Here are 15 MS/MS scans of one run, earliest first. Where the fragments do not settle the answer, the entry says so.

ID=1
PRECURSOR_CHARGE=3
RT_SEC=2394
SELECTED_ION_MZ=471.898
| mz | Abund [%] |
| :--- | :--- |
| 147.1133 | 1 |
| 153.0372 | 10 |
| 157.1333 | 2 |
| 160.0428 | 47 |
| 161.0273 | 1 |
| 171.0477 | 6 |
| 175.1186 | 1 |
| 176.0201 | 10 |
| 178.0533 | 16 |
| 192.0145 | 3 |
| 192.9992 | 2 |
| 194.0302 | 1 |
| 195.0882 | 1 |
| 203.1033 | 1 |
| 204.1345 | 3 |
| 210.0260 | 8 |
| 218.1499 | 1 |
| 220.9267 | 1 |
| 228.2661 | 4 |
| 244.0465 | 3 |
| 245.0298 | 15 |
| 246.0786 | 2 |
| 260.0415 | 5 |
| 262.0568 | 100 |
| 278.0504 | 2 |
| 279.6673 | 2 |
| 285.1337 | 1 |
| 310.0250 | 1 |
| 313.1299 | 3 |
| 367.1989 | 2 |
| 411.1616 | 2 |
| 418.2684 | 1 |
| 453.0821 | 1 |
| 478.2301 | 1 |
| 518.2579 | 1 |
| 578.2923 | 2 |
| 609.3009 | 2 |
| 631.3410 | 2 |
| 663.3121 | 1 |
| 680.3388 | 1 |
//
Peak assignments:
147.1133 y(1)
218.1499 y(2)
418.2684 y(4)
578.2923 y(5)
195.0882 b(2)
411.1616 b(4)
Peptide candidates:
#1 GHSEPASGLC(+57.02)SIAK (75%)
#2 something else (25%)

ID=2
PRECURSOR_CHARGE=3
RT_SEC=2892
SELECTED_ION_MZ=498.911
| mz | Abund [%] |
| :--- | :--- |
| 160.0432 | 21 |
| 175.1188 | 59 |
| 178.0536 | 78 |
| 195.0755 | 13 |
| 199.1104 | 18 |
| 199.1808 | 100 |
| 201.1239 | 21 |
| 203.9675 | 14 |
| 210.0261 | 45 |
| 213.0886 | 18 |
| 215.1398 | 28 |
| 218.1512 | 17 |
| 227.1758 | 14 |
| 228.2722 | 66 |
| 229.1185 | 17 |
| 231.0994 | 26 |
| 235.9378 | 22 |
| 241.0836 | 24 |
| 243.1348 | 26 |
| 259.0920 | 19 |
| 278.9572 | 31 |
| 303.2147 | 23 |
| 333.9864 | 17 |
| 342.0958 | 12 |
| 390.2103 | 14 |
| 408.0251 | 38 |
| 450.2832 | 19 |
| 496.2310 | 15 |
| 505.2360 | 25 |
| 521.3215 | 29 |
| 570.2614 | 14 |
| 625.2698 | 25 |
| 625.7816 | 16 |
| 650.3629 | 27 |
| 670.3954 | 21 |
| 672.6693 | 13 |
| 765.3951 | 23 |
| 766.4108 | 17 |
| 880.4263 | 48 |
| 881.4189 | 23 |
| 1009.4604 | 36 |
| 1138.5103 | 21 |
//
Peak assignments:
175.1188 y(1)
303.2147 y(2)
450.2832 y(3)
521.3215 y(4)
650.3629 y(5)
765.3951 y(6)
880.4263 y(7)
1009.4604 y(8)
505.2360 y(8)++
1138.5103 y(9)
227.1758 b(2)
496.2310 y(8)-H2O++
625.2698 y(10)-H2O++
199.1808 a(2)
215.1398 int. LE-CO
231.0994 int. EE-CO
241.0836 int. EE-H2O
243.1348 int. LE
259.0920 int. EE
Peptide candidates:
#1 LLEEEDDEAFKR selected as M+1 (99%)

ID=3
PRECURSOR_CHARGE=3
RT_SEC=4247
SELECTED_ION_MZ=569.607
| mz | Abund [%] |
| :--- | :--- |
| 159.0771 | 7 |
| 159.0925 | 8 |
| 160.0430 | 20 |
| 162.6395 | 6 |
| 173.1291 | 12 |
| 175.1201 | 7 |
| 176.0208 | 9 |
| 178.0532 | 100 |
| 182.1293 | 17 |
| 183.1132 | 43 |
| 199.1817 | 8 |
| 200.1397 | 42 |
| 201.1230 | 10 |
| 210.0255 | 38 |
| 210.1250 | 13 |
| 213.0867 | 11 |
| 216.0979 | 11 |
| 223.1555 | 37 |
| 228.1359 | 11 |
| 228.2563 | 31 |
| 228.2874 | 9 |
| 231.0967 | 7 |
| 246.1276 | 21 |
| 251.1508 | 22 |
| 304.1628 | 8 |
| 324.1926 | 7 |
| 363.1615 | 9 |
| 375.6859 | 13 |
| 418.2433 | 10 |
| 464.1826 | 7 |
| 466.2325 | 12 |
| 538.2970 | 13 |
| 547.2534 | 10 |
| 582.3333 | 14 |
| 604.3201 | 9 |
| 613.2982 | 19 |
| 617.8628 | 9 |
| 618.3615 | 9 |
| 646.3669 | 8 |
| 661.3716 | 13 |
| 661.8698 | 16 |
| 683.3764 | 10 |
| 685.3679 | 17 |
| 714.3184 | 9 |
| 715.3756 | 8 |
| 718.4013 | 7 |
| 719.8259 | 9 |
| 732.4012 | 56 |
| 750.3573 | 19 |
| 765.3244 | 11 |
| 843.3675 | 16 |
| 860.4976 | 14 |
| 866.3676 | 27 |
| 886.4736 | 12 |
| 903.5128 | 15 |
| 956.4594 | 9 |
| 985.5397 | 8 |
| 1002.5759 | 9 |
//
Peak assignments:
466.2325 y(4)
613.2982 y(5)
750.3573 y(6)
375.6859 y(6)++
251.1508 b(2)
714.3184 b(6)
843.3675 b(7)
956.4594 b(8)
547.2534 b(9)++
719.8259 y(12)-NH3++
223.1555 a(2)
Peptide candidates:
#1 HIQGYDEIHFFGDK selected as M+1 (85%)
#2 something else (15%)

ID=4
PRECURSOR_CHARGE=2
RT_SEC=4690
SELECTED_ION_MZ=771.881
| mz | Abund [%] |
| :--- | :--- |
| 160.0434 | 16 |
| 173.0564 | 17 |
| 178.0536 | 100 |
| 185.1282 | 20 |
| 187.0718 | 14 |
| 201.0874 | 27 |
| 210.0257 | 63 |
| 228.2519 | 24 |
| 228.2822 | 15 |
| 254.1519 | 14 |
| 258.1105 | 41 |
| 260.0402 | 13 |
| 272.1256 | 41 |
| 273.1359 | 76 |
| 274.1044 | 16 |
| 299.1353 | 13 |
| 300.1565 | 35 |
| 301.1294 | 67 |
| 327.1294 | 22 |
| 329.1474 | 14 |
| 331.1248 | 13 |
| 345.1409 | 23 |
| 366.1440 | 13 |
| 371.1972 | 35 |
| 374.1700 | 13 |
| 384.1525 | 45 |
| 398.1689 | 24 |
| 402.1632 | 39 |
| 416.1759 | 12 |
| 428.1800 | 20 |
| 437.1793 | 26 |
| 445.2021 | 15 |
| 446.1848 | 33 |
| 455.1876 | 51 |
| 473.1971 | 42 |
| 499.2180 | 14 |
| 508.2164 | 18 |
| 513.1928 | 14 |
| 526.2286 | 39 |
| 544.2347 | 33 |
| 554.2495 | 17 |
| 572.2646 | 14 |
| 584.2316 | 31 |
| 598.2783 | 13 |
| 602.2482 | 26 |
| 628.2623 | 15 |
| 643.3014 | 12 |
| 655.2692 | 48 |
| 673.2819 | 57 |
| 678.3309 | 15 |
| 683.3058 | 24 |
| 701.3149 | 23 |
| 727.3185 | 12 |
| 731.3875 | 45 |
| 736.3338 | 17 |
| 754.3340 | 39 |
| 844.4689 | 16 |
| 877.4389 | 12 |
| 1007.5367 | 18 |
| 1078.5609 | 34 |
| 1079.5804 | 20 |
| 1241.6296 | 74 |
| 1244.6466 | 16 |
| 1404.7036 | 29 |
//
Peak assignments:
731.3875 y(7)
844.4689 y(8)
1007.5367 y(9)
1078.5609 y(10)
1241.6296 y(11)
1404.7036 y(12)
301.1294 b(2)
446.1848 b(3)-H2O
598.2783 b(10)-H2O++
273.1359 a(2)
398.1689 int. YYA
Peptide candidates:
#1 HYYAYIPFSAGPR selected as M+1 (99%)

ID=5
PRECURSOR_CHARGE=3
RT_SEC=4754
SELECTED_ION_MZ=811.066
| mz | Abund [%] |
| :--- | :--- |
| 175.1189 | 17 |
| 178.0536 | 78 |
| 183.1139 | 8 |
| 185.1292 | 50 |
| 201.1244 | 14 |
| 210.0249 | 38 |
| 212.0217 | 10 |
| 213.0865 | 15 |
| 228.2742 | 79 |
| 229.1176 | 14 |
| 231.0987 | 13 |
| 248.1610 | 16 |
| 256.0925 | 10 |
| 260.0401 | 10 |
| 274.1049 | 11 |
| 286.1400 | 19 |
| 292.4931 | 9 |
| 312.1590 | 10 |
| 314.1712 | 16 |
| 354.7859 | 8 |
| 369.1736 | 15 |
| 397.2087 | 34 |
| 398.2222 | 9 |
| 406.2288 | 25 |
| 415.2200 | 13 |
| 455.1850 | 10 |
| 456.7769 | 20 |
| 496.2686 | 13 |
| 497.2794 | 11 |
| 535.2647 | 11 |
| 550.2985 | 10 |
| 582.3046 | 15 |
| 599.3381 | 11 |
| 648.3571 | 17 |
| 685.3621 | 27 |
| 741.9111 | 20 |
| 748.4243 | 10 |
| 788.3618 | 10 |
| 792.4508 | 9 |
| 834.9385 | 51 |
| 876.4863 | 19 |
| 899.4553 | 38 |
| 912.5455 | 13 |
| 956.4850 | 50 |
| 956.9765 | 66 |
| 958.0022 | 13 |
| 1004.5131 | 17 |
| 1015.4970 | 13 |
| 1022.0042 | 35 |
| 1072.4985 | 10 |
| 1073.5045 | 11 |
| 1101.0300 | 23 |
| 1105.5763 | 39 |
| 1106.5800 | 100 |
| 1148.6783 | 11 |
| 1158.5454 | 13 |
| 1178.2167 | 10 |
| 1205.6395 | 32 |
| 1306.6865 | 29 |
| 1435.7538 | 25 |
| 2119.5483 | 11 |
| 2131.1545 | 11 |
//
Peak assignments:
175.1189 y(1)
599.3381 y(5)
912.5455 y(8)
456.7769 y(8)++
1022.0042 y(19)++
1101.0300 y(21)++
1158.5454 y(22)++
229.1176 b(2)
286.1400 b(3)
582.3046 y(5)-NH3
369.1736 b(4)-H2O
201.1244 a(2)
Peptide candidates:
#1 LDGTTNEGELTAEADVTLPNGRR selected as M+2 (85%)
#2 something else (15%)

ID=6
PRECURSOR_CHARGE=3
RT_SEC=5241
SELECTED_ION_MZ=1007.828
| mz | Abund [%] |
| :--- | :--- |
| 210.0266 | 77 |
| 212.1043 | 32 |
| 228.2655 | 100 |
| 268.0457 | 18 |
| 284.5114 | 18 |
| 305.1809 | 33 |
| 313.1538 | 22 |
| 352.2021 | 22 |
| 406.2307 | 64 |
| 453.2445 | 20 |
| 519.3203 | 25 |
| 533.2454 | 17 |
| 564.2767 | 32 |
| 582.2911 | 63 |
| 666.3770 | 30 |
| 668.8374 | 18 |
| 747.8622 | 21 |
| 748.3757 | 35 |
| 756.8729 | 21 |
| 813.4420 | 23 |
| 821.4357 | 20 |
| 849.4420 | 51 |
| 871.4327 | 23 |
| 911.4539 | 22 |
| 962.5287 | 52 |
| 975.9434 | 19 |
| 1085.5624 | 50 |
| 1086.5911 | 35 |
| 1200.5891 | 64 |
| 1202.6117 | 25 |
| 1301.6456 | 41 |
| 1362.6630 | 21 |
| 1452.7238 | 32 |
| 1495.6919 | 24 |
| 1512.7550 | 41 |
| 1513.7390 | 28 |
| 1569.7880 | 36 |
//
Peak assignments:
305.1809 y(3)
406.2307 y(4)
519.3203 y(5)
666.3770 y(6)
813.4420 y(7)
1085.5624 y(10)
1200.5891 y(11)
1301.6456 y(12)
1512.7550 y(14)
756.8729 y(14)++
352.2021 b(3)
453.2445 b(4)
582.2911 b(5)
849.4420 b(8)
962.5287 b(9)
1452.7238 b(14)
911.4539 b(18)++
1495.6919 y(14)-NH3
747.8622 y(14)-H2O++
564.2767 b(5)-H2O
212.1043 int. PN
313.1538 int. PNT
Peptide candidates:
#1 LTHTEPGILSM(+15.99)ANAGPNTN(+0.98)GSQFFITSAK (98%)

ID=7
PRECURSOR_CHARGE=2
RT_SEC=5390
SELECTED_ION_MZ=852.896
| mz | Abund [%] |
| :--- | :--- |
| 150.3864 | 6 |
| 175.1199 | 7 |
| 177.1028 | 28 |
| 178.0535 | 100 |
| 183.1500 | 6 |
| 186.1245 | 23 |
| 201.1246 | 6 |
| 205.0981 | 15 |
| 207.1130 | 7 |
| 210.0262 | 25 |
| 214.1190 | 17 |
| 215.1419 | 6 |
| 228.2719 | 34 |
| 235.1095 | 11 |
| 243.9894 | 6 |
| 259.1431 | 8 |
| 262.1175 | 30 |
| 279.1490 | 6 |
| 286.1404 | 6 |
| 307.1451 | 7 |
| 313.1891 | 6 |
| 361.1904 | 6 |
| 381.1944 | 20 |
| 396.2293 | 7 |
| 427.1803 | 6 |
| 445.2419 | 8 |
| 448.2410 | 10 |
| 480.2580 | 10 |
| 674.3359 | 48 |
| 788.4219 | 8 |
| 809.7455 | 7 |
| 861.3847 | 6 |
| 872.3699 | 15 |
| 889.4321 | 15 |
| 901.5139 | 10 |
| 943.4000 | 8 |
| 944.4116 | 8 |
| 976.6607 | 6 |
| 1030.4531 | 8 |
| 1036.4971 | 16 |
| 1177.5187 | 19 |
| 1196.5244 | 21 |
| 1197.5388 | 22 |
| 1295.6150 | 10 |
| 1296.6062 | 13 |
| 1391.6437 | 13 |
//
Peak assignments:
448.2410 y(4)
674.3359 y(6)
889.4321 y(8)
1036.4971 y(9)
1196.5244 y(10)
1295.6150 y(11)
205.0981 b(2)
262.1175 b(3)
1030.4531 b(9)
177.1028 a(2)
427.1803 int. PEEA
Peptide candidates:
#1 GFGFVC(+57.02)FSQPEEATK selected as M+1 (99%)

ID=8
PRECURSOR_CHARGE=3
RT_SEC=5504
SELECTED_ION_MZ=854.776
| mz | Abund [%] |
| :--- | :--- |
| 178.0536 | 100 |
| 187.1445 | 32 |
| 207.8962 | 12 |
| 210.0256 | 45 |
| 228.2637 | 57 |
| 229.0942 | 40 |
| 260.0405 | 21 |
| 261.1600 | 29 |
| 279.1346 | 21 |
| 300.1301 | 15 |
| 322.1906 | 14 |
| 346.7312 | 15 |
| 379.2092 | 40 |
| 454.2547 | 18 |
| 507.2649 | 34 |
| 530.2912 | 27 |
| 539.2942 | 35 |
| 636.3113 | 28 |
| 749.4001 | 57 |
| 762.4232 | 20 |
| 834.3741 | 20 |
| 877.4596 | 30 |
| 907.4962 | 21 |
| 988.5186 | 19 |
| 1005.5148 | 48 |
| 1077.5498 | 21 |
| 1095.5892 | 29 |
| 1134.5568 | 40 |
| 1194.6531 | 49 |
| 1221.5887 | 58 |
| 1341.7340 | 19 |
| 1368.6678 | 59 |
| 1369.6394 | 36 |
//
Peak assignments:
322.1906 y(2)
379.2092 y(3)
507.2649 y(4)
636.3113 y(5)
749.4001 y(6)
877.4596 y(7)
1005.5148 y(8)
1134.5568 y(9)
1221.5887 y(10)
1368.6678 y(11)
229.0942 b(2)
300.1301 b(3)
907.4962 b(8)
454.2547 b(8)++
1095.5892 b(10)
1194.6531 b(11)
1341.7340 b(12)
762.4232 b(7)-NH3
539.2942 b(10)-H2O++
Peptide candidates:
#1 (+57.02)-NGAIRPLQSTVFSEQQLEQGFR (70%)
#2 something else (30%)

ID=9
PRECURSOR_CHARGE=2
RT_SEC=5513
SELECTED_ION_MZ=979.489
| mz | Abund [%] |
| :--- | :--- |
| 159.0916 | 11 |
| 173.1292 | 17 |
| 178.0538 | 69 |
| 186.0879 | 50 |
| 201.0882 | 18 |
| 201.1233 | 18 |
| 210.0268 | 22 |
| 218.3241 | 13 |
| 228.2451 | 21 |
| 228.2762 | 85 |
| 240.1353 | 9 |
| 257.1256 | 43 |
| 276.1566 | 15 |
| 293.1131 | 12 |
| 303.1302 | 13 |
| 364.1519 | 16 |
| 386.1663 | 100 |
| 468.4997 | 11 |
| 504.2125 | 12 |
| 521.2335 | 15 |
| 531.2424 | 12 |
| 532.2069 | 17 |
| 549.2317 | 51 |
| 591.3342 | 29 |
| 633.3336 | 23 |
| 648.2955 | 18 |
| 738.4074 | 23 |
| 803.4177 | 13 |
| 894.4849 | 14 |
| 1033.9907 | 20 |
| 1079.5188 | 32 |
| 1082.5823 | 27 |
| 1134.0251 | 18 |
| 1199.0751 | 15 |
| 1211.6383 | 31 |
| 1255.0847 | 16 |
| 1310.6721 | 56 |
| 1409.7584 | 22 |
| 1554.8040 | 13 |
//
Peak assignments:
276.1566 y(2)
591.3342 y(5)
738.4074 y(6)
894.4849 y(8)
1082.5823 y(10)
1211.6383 y(11)
1310.6721 y(12)
1409.7584 y(13)
186.0879 b(2)
257.1256 b(3)
386.1663 b(4)
549.2317 b(5)
648.2955 b(6)
1554.8040 y(14)-H2O
521.2335 a(5)
201.0882 int. AE
293.1131 int. EY
364.1519 int. AEY
Peptide candidates:
#1 (+57.02)-AGAEYVVESTGVFTTIEK (70%)
#2 something else (30%)

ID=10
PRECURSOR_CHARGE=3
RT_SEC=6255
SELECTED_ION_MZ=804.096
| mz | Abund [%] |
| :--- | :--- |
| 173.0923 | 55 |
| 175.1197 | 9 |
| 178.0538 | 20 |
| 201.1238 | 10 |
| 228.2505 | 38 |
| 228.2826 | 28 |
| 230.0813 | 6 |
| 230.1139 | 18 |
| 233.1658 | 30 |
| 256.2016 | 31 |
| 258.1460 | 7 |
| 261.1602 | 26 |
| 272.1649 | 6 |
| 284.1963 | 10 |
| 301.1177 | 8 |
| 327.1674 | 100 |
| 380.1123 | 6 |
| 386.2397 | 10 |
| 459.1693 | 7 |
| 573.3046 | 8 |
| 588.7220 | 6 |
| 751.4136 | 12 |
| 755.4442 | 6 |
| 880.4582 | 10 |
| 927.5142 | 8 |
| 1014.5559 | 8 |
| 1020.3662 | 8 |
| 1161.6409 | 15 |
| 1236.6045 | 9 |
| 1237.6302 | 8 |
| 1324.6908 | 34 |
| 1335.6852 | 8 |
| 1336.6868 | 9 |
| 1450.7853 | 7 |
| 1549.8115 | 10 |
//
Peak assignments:
386.2397 y(4)
751.4136 y(7)
880.4582 y(8)
1236.6045 y(11)
1335.6852 y(12)
1549.8115 y(14)
261.1602 b(2)
201.1238 y(2)-NH3
272.1649 y(3)-NH3
233.1658 a(2)
1336.6868 y(12) isotope
Peptide candidates:
#1 LFVTNDAVTIVNELEVEHPAAK selected as M+1 (90%)

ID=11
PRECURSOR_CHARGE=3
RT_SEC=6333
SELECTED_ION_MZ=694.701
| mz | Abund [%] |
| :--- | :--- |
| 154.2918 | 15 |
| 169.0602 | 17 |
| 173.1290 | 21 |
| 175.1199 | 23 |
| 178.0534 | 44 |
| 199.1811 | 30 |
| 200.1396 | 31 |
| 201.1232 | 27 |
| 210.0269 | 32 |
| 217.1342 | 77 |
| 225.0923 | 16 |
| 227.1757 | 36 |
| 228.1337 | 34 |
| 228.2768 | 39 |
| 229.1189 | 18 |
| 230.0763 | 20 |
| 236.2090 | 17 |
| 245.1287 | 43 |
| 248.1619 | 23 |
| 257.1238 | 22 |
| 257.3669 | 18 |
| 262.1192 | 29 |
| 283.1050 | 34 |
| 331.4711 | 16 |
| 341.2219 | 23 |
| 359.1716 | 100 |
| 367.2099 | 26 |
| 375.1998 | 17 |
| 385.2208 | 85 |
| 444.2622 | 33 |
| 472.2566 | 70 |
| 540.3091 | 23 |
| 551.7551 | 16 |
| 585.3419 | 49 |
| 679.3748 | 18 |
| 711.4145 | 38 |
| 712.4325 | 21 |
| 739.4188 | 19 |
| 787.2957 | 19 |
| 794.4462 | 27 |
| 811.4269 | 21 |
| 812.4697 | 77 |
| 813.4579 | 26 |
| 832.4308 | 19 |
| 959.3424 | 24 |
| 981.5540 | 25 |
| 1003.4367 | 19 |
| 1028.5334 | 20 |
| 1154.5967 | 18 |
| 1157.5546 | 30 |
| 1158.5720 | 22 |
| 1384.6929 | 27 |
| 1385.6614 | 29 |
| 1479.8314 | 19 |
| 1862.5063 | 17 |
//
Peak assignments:
248.1619 y(2)
385.2208 y(3)
711.4145 y(6)
812.4697 y(7)
1384.6929 y(13)
245.1287 b(2)
359.1716 b(3)
472.2566 b(4)
585.3419 b(5)
813.4579 b(7)
1157.5546 b(11)
367.2099 y(3)-H2O
794.4462 y(7)-H2O
217.1342 a(2)
444.2622 a(4)
199.1811 int. LL-CO
200.1396 int. NL-CO
201.1232 int. LD-CO
227.1757 int. LL
228.1337 int. NL
229.1189 int. LD
230.0763 int. DGG
262.1192 int. FN
341.2219 int. NLL
Peptide candidates:
#1 PFNLLLDDGGDLTNLVHTK (99%)

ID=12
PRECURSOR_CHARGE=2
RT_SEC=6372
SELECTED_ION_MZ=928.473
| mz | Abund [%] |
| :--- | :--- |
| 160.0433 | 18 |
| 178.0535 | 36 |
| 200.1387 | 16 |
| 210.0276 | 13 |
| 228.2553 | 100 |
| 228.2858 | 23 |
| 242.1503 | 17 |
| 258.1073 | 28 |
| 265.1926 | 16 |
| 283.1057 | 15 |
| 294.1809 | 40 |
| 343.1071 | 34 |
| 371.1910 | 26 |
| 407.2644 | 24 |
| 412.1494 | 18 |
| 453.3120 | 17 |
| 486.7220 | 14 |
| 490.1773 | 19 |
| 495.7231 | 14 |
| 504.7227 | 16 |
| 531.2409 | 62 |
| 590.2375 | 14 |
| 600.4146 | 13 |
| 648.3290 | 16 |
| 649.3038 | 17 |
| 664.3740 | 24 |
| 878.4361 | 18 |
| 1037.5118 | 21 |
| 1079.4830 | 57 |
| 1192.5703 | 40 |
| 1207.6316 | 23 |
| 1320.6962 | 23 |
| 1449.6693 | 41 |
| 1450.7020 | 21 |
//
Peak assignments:
294.1809 y(2)
407.2644 y(3)
664.3740 y(5)
1207.6316 y(11)
1320.6962 y(12)
649.3038 b(6)
1079.4830 b(11)
1192.5703 b(12)
1449.6693 b(14)
371.1910 int. IQE
Peptide candidates:
#1 M(+15.99)SAT(-18.01)FIGNSTAIQELFK (15%)
#2 M(+15.99)S(-18.01)ATFIGNSTAIQELFK (10%)
#3 something else (75%)
The site of the modification is ambiguous.

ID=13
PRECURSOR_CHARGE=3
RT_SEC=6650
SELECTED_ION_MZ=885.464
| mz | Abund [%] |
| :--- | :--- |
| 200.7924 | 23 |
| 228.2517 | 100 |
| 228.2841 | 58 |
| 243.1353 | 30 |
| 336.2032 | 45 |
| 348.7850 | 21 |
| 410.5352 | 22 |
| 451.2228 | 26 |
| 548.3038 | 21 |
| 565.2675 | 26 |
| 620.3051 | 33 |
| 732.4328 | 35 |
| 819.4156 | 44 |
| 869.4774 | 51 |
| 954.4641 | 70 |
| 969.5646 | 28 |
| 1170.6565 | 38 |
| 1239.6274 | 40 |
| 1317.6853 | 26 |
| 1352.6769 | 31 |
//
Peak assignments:
548.3038 y(5)
732.4328 y(7)
869.4774 y(8)
1170.6565 y(11)
336.2032 b(3)
451.2228 b(4)
565.2675 b(5)
954.4641 b(8)
620.3051 b(11)++
1352.6769 b(12)
243.1353 int. EI
Peptide candidates:
#1 VVHDNFEIVEGLMTTVHAITATQK selected as M+1 (90%)

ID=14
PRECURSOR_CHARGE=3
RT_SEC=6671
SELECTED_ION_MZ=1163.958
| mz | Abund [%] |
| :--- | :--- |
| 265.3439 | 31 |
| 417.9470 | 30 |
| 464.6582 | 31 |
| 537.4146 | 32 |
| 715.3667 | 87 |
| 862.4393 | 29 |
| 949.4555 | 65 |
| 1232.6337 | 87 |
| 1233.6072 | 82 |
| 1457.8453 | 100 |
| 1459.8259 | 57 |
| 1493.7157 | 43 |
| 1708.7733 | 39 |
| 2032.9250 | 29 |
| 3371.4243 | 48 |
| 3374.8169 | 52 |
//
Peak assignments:
715.3667 y(6)
862.4393 y(7)
949.4555 y(8)
1232.6337 y(11)
1493.7157 y(13)
1708.7733 y(15)
1457.8453 b(15)
Peptide candidates:
#1 VNVPVIGGHSGITIIPLISQC(+57.02)TPSVSFPDDQLK selected as M+1 (60%)
#2 something else (40%)

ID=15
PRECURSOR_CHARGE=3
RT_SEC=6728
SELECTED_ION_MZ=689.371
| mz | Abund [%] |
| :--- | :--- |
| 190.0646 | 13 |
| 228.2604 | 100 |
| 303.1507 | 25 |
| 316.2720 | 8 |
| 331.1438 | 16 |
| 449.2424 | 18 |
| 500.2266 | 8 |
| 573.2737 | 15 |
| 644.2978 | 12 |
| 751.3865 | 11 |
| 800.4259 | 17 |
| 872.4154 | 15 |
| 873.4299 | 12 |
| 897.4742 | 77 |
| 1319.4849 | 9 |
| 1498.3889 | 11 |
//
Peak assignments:
800.4259 y(7)
897.4742 y(8)
449.2424 y(8)++
331.1438 b(2)
573.2737 b(4)
644.2978 b(5)
872.4154 b(7)
190.0646 a(1)
303.1507 a(2)
Peptide candidates:
#1 (+57.02)-C(+57.02)LIEALDAILPPSRPTDK (40%)
#2 something else (60%)

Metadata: Source organism: Temnothorax nylanderi. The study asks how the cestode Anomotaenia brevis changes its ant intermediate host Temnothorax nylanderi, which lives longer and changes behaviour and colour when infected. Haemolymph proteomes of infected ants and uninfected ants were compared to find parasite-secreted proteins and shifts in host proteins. Proteins were proteolysed with trypsin. Tandem mass spectra were obtained on Q Exactive HF by means of HCD fragmentation.